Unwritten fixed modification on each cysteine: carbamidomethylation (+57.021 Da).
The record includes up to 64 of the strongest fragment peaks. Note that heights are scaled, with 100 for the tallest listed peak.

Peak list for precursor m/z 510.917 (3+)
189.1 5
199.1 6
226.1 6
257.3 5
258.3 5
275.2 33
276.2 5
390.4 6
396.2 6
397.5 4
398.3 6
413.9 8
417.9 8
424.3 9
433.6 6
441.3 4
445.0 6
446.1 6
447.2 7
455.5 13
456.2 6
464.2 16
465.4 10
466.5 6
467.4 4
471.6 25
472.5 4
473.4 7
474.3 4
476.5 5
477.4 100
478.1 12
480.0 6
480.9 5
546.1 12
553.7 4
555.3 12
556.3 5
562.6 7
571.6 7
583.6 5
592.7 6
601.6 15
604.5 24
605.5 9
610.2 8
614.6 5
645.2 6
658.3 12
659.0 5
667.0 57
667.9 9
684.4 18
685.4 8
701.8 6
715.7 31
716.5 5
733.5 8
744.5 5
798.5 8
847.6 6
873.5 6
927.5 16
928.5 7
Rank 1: TPNQNENELTDKK
Confidence in the match: secure, 99%
Modified residues: none
Backbone bonds with an ion: 10 of 12
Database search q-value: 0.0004
Protein's organism: Mesomycoplasma hyopneumoniae
Residues the ladder does not order: L9-T10
Assigned peaks: 199.1 [b2], 275.2 [y2], 390.4 [y3], 424.3 [y7^2+ or b4-NH3], 441.3 [b4], 455.5 [b8-H2O^2+], 464.2 [b8^2+], 473.4 [y4-H2O], 477.4 [y12^3+], 546.1 [y9^2+], 555.3 [b5], 556.3 [b5 isotope], 604.5 [y5], 605.5 [y5 isotope], 610.2 [y10^2+], 667.0 [y11^2+], 684.4 [b6], 685.4 [b6 isotope], 715.7 [y12^2+], 733.5 [y6], 798.5 [b7], 847.6 [y7], 927.5 [b8], 928.5 [b8 isotope]

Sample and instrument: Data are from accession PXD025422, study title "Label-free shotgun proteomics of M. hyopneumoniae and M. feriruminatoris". The study covers Mesomycoplasma hyopneumoniae 232 and Mycoplasma feriruminatoris. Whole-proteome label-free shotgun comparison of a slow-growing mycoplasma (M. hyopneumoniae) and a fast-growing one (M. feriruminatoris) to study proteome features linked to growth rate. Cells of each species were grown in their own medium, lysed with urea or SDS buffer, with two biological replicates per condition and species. Sample details: strain: 232; material: cells; medium: Hayflick medium without glucose with 0.5% sodium pyruvate; time: 48 h growth. The enzyme used for digestion was trypsin. MS instrument: LTQ Orbitrap Velos | fragmentation: CID. Fragment tolerance: 0.5 m/z.